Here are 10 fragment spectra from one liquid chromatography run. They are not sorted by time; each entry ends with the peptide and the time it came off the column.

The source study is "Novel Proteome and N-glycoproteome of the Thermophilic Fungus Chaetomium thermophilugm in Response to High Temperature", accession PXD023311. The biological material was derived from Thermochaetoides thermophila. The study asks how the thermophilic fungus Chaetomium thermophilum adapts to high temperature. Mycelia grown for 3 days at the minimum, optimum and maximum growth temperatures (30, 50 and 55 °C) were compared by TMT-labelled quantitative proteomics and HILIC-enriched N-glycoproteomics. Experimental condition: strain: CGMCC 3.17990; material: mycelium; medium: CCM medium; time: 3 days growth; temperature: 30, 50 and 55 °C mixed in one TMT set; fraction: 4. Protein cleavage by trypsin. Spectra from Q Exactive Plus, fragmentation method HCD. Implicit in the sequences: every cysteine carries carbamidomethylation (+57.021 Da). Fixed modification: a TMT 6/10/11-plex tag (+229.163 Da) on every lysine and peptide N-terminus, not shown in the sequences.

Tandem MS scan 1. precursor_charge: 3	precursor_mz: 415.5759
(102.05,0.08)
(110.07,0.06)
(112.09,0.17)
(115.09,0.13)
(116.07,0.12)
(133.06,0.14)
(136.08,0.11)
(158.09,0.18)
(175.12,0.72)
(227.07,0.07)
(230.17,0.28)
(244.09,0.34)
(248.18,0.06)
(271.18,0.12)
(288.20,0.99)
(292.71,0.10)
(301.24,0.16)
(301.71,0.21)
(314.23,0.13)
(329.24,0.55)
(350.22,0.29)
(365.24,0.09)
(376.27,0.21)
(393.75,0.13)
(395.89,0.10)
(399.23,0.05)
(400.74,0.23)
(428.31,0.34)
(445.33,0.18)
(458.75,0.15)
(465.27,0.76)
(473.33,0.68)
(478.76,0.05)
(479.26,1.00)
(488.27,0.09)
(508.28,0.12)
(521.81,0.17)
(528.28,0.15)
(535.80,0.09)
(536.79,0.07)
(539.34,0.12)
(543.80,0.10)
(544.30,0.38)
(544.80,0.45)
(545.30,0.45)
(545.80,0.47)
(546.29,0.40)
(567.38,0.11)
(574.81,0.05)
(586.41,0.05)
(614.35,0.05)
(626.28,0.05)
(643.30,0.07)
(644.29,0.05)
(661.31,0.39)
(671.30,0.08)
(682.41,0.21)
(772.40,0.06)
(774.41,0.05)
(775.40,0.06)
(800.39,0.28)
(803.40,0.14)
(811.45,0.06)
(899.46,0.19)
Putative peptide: VVRDEEIR, very strong
Peak assignments:
102.05,imm. E
112.09,imm. R-NH3
158.09,y1-NH3
175.12,y1
230.17,intact tag
271.18,y2-NH3
288.20,y2
292.71,b3 2+
301.24,a1
329.24,b1
350.22,b4 2+
399.23,y3-H2O
428.31,b2
458.75,y7 2+
479.26,b6 2+
528.28,y4-H2O
535.80,b7 2+
546.29,y4
567.38,b3-NH3
643.30,y5-H2O
644.29,y5-NH3
661.31,y5
682.41,b4-NH3
800.39,y6-NH3
811.45,b5-NH3
899.46,y7-NH3
Retention time: 10.0 min

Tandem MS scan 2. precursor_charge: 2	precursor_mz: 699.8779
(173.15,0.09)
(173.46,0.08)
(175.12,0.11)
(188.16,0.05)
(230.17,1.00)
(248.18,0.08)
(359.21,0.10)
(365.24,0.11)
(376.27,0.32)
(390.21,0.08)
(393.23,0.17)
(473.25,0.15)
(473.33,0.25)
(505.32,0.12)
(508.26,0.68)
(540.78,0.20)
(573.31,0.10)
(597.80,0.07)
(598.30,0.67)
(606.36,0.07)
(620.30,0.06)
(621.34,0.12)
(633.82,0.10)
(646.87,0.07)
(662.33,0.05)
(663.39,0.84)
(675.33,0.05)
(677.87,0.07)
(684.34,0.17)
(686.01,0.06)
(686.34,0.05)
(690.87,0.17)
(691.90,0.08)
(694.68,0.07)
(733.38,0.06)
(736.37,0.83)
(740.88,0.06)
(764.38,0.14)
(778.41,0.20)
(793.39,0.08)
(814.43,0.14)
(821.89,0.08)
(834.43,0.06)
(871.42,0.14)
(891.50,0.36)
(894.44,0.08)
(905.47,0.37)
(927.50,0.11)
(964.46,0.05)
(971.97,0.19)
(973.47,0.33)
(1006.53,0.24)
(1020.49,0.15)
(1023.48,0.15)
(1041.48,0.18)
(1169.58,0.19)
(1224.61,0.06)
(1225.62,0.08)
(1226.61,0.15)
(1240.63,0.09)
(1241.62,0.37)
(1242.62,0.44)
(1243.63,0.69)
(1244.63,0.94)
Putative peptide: YDLDGTEK, very strong
Peak assignments:
230.17,intact tag
365.24,a1
376.27,y1
393.23,b1
505.32,y2
508.26,b2
606.36,y3
621.34,b3
663.39,y4
690.87,precursor-H2O 2+
736.37,b4
778.41,y5
793.39,b5
891.50,y6
894.44,b6
1006.53,y7
1023.48,b7
Retention time: 16.9 min

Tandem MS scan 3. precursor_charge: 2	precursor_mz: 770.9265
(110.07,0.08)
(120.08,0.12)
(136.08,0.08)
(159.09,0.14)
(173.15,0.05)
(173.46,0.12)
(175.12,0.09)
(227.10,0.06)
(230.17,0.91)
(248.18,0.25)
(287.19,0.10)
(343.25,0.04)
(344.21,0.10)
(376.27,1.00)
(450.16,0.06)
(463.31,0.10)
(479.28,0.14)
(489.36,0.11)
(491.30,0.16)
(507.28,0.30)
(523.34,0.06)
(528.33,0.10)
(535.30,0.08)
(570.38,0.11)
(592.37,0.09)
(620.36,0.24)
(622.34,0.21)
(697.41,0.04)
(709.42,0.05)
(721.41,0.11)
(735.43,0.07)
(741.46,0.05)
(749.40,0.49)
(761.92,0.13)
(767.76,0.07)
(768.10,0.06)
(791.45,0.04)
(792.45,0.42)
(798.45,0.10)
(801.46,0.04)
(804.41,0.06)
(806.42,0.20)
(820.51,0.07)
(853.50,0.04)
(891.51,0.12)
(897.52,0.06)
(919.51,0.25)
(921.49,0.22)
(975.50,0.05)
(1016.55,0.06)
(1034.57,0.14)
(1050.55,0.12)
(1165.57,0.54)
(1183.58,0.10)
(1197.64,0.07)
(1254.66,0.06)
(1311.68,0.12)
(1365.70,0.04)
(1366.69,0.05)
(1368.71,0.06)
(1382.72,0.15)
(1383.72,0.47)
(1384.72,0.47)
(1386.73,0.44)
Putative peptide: GGYLEGLMDK, very strong
Peak assignments:
136.08,imm. Y
230.17,intact tag
287.19,b1
344.21,b2
376.27,y1
479.28,a3
491.30,y2
507.28,b3
592.37,a4
620.36,b4
622.34,y3
721.41,a5
735.43,y4
749.40,b5
761.92,precursor-H2O 2+
792.45,y5
806.42,b6
891.51,a7
919.51,b7
921.49,y6
1034.57,y7
1050.55,b8
1165.57,b9
1197.64,y8
1254.66,y9
Retention time: 28.1 min

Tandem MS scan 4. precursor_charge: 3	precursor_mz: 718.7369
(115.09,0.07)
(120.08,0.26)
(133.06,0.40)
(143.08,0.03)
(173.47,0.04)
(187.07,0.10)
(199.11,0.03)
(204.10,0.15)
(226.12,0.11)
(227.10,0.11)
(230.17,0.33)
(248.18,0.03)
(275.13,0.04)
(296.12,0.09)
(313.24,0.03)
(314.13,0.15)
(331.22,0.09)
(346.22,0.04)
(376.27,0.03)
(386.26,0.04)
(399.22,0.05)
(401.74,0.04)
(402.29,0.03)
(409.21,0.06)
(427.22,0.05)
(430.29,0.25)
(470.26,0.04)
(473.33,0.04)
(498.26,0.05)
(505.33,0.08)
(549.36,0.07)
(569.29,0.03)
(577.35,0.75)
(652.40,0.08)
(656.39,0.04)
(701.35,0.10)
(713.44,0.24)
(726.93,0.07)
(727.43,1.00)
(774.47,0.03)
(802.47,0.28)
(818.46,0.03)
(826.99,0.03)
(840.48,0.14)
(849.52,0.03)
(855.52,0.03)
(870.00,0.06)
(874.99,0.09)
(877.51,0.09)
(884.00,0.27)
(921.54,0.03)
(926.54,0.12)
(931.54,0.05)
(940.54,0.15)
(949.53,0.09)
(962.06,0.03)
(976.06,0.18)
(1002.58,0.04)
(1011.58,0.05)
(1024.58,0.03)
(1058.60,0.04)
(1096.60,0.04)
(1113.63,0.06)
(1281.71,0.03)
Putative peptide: TVFPQFFKPESIAAN, very strong
Peak assignments:
115.09,int(AA-CO)
120.08,imm. F
133.06,y1
143.08,int(AA)
187.07,y2-NH3
199.11,int(PE-CO)
204.10,y2
226.12,int(PQ)
227.10,int(PE)
230.17,intact tag
275.13,y3
296.12,int(PES-H2O)
314.13,int(PES)
331.22,b1
402.29,a2
427.22,int(PESI)
430.29,b2
498.26,int(PESIA)
505.33,int(FK)
549.36,a3
569.29,int(PESIAA)
577.35,b3
652.40,int(FFK)
656.39,b4-H2O
701.35,y7
727.43,b8 2+
774.47,a5
802.47,b5
840.48,b10 2+
874.99,b11-H2O 2+
877.51,int(PQFFK)
884.00,b11 2+
921.54,a6
940.54,b12 2+
949.53,b6
976.06,b13 2+
1011.58,b14 2+
1058.60,y8
1096.60,b7
Retention time: 32.3 min

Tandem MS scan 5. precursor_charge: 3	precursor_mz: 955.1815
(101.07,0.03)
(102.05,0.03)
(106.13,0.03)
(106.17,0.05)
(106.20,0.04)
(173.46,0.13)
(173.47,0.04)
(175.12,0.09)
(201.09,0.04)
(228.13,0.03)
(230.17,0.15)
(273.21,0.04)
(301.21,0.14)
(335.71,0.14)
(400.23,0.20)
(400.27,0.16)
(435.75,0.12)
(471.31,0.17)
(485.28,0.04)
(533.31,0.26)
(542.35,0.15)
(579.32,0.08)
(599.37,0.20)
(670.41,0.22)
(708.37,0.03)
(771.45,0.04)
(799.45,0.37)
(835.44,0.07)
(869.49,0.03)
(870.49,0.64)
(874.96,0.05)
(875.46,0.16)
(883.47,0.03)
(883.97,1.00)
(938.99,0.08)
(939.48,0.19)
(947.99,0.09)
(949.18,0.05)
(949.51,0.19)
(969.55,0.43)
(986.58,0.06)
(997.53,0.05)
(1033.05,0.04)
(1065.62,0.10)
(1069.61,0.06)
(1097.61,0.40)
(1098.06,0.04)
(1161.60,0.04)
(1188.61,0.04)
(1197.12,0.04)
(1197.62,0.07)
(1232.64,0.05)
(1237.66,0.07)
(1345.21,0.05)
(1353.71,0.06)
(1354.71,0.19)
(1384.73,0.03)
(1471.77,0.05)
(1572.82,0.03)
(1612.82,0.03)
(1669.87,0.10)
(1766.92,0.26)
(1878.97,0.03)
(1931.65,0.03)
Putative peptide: AVAAGAEAVQPPTSFGDKETGFVR, very strong
Peak assignments:
101.07,imm. Q
102.05,imm. E
175.12,y1
201.09,int(AE)
228.13,int(VQ)
230.17,intact tag
273.21,a1
301.21,b1
400.27,b2
471.31,b3
533.31,y7 2+
542.35,b4
579.32,y5
599.37,b5
670.41,b6
708.37,y6
771.45,a7
799.45,b7
835.44,y13 2+
870.49,b8
874.96,y14-H2O 2+
875.46,y14-NH3 2+
883.97,y14 2+
938.99,y15-H2O 2+
939.48,y15-NH3 2+
947.99,y15 2+
949.18,precursor-H2O 3+
949.51,precursor-NH3 3+
969.55,b9
997.53,y16 2+
1033.05,y17 2+
1065.62,y7
1069.61,a10
1097.61,b10
1161.60,y20 2+
1188.61,y21-NH3 2+
1197.12,y21 2+
1197.62,y21 2+ 13C
1232.64,y22 2+
1237.66,y9
1345.21,b23 2+
1384.73,y10
1471.77,y11
1572.82,y12
1669.87,y13
1766.92,y14
Retention time: 22.6 min

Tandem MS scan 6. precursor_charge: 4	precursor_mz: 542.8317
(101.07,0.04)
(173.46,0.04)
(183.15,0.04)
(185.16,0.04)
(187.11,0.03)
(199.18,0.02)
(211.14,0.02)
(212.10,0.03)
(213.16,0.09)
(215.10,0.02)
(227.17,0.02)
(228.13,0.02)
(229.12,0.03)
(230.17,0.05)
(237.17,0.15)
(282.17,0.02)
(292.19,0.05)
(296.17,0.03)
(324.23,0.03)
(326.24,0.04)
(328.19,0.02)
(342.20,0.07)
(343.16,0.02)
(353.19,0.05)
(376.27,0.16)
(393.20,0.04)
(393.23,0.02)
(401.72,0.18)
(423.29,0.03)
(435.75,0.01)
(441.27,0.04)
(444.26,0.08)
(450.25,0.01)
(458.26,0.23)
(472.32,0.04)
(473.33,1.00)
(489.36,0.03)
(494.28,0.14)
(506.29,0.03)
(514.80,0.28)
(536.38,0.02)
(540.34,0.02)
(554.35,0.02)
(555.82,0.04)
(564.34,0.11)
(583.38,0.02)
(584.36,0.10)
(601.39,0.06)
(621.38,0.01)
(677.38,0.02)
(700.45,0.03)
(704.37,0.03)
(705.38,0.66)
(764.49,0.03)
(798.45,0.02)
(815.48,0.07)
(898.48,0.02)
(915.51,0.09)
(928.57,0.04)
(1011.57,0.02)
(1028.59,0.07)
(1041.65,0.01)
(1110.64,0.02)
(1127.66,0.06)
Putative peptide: YTPNPLLVIIDVQPK, very strong
Peak assignments:
101.07,imm. Q
183.15,int(PL-CO)
185.16,int(LV-CO)
187.11,int(DV-CO)
199.18,int(LL-CO)
211.14,int(PL)
212.10,int(PN)
213.16,int(LV)
215.10,int(DV)
227.17,int(LL)
228.13,int(VQ)
229.12,int(ID)
230.17,intact tag
237.17,y2 2+
324.23,int(PLL)
326.24,int(LLV)
328.19,int(IDV)
342.20,int(IID)
343.16,int(DVQ)
376.27,y1
393.23,b1
423.29,int(PLLV)
441.27,int(VIID)
473.33,y2
494.28,b2
536.38,int(PLLVI)
583.38,y3-H2O
584.36,y3-NH3
601.39,y3
677.38,a4
700.45,y4
705.38,b4
798.45,y5-NH3
815.48,y5
898.48,b6-NH3
915.51,b6
928.57,y6
1011.57,b7-NH3
1028.59,b7
1041.65,y7
1110.64,b8-NH3
1127.66,b8
Retention time: 35.1 min

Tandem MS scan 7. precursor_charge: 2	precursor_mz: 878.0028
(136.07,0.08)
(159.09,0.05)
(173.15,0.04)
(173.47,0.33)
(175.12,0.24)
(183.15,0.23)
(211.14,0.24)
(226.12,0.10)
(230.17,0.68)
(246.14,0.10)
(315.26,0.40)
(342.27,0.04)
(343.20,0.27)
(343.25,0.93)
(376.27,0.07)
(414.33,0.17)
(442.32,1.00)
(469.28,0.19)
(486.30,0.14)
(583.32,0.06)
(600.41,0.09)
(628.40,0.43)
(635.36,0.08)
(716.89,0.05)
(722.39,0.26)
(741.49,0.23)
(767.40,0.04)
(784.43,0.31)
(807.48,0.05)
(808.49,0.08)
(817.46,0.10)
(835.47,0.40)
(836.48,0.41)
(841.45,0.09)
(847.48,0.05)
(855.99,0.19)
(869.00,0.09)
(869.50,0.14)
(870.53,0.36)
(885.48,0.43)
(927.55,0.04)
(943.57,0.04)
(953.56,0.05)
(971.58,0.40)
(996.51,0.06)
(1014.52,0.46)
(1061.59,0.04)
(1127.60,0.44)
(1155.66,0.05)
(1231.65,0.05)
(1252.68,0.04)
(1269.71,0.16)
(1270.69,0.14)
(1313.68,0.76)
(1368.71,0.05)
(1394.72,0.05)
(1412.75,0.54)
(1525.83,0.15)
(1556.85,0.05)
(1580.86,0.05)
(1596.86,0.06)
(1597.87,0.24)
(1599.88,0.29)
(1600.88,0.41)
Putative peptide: LVWIETPSNPTLR, very strong
Peak assignments:
159.09,imm. W
175.12,y1
230.17,intact tag
315.26,a1
343.25,b1
414.33,a2
442.32,b2
469.28,y4-NH3
486.30,y4
583.32,y5-NH3
600.41,a3
628.40,b3
741.49,b4
767.40,y7-NH3
784.43,y7
869.00,precursor-H2O 2+
869.50,precursor-NH3 2+
870.53,b5
885.48,y8
953.56,b6-H2O
971.58,b6
996.51,y9-H2O
1014.52,y9
1127.60,y10
1155.66,b8
1252.68,b9-NH3
1269.71,b9
1313.68,y11
1412.75,y12
Retention time: 30.0 min

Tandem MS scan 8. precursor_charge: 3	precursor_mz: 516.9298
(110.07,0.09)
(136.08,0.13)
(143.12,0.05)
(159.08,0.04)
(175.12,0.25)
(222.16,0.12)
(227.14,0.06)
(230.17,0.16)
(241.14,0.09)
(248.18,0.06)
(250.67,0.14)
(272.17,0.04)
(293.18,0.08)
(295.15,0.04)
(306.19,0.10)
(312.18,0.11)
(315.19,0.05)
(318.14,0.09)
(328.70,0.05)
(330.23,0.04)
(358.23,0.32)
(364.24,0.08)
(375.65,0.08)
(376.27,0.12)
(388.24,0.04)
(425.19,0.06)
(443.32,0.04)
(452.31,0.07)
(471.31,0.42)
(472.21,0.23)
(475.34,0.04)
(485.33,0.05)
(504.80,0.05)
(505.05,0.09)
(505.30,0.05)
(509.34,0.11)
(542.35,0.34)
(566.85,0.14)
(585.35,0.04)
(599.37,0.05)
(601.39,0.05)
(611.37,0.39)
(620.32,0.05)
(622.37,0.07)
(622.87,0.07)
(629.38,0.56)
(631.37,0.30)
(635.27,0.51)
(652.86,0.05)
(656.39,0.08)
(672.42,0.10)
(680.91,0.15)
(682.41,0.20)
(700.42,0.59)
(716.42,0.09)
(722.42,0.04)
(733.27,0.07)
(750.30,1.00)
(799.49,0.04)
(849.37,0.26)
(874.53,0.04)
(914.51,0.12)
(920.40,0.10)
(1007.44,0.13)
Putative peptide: QIASAVDYCHR, very strong
Peak assignments:
110.07,imm. H
136.08,imm. Y
159.08,int(AS)
175.12,y1
230.17,intact tag
295.15,y2-NH3
312.18,y2
318.14,y4 2+
330.23,a1
358.23,b1
375.65,y5 2+
425.19,y6 2+
443.32,a2
471.31,b2
472.21,y3
542.35,b3
601.39,a4
611.37,b4-H2O
629.38,b4
635.27,y4
672.42,a5
682.41,b5-H2O
700.42,b5
733.27,y5-NH3
750.30,y5
799.49,b6
849.37,y6
914.51,b7
920.40,y7
1007.44,y8
Retention time: 13.0 min

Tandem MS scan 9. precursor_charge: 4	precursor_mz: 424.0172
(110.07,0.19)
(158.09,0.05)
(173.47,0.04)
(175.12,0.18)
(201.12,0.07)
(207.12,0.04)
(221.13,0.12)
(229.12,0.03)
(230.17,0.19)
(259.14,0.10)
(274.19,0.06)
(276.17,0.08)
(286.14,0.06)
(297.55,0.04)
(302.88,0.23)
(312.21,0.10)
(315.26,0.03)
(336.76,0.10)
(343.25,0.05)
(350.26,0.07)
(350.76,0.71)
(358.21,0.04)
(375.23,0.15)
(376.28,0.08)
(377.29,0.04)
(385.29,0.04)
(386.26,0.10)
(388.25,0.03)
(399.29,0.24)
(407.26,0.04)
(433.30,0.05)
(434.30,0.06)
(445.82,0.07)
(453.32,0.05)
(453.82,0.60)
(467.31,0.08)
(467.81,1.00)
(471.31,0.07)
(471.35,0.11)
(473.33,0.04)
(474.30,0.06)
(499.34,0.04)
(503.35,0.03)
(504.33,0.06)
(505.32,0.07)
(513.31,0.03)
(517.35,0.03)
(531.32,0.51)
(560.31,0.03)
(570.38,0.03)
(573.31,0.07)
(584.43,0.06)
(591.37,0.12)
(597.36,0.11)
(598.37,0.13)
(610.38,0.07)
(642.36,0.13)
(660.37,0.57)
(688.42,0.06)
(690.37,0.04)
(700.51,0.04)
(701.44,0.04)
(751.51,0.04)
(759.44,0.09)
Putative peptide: LKPHVEGVVTR, very strong
Peak assignments:
110.07,imm. H
158.09,y1-NH3
175.12,y1
201.12,int(VT)
229.12,int(VE)
230.17,intact tag
259.14,y2-NH3
276.17,y2
286.14,int(VEG)
312.21,b4 3+
315.26,a1
343.25,b1
350.76,b2 2+
358.21,y3-NH3
375.23,y3
388.25,b6 3+
399.29,b3 2+
407.26,b7 3+
467.81,b4 2+
474.30,y4
513.31,y5-H2O
517.35,b5 2+
531.32,y5
610.38,b7 2+
642.36,y6-H2O
660.37,y6
700.51,b2
759.44,y7
Retention time: 12.5 min

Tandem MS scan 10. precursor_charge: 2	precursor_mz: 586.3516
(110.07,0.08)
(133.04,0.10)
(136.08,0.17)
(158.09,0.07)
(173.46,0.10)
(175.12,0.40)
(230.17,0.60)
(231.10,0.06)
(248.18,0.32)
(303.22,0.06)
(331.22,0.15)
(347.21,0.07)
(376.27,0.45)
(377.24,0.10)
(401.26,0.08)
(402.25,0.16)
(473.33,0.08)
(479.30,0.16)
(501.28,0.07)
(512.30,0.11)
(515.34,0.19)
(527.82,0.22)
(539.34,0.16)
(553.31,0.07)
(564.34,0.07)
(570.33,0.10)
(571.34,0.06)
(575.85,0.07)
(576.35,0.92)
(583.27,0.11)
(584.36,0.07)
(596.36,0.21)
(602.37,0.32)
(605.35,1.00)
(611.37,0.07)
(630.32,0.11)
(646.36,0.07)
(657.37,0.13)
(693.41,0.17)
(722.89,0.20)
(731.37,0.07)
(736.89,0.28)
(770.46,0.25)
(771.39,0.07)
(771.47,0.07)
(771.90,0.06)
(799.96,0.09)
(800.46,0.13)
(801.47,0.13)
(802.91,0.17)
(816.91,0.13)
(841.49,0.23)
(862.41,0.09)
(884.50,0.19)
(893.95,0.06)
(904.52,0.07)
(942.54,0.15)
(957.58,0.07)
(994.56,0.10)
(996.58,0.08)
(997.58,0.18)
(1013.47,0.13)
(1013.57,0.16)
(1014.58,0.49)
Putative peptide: TAISPANLR, very strong
Peak assignments:
158.09,y1-NH3
175.12,y1
230.17,intact tag
303.22,a1
331.22,b1
402.25,b2
515.34,b3
553.31,y5-NH3
570.33,y5
584.36,b4-H2O
602.37,b4
657.37,y6
770.46,b6
841.49,y8
884.50,b7
997.58,b8
Retention time: 15.5 min